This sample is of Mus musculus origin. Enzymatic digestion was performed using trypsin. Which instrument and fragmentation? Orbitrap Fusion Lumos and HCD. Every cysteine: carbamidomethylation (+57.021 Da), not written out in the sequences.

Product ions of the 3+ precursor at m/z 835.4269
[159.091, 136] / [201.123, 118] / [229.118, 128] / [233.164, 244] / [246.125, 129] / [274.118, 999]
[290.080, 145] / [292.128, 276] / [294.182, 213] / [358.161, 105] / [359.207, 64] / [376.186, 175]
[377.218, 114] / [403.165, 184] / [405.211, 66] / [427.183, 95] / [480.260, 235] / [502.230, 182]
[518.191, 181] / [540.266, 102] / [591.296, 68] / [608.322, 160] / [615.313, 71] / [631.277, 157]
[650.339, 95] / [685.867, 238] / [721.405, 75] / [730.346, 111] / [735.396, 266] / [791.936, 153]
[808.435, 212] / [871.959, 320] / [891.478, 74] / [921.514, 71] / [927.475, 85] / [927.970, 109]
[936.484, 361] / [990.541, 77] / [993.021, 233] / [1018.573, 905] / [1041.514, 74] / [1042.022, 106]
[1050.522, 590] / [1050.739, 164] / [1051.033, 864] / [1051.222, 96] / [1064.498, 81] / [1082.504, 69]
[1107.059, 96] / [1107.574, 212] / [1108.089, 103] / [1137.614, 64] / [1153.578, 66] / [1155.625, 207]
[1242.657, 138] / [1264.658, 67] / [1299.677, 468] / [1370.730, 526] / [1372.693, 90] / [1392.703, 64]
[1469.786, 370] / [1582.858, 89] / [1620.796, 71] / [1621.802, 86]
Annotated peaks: {"159.09": "imm(W)", "201.12": "int(IS)", "229.12": "int(ID)", "274.12": "b3-H2O", "290.08": "int(EC)", "292.13": "b3", "294.18": "y2", "358.16": "int(DLE)", "376.19": "int(FID)", "377.22": "a4", "403.17": "int(LEC)", "405.21": "b4", "480.26": "y3", "502.23": "b5-H2O", "518.19": "int(DLEC)", "591.30": "y4-NH3", "608.32": "y4", "615.31": "b6-H2O", "650.34": "y11 2+", "685.87": "y12 2+", "721.41": "y5", "735.40": "y13 2+", "791.94": "y14 2+", "808.44": "y6", "871.96": "y15 2+", "921.51": "y7", "927.48": "y16-H2O 2+", "927.97": "y16-NH3 2+", "936.48": "y16 2+", "993.02": "y17 2+", "1018.57": "y8", "1041.51": "y18-H2O 2+", "1042.02": "y18-NH3 2+", "1050.52": "y18 2+", "1051.03": "y18 2+ 13C", "1107.06": "y19 2+", "1137.61": "y9-H2O", "1155.63": "y9", "1242.66": "y10", "1299.68": "y11", "1370.73": "y12", "1469.79": "y13", "1582.86": "y14"}
Peptide: GSFIDLECIVAGSHPISIQWFK (confidence 99%)
Mods: only the fixed ones; Molecular formula: C116H174N28O32S; Precursor mass error: +0.8 ppm; Intensity explained: 82%; Source protein: Titin (Ttn, A2ASS6); Location: 5577-5598; Protein's organism: Mus musculus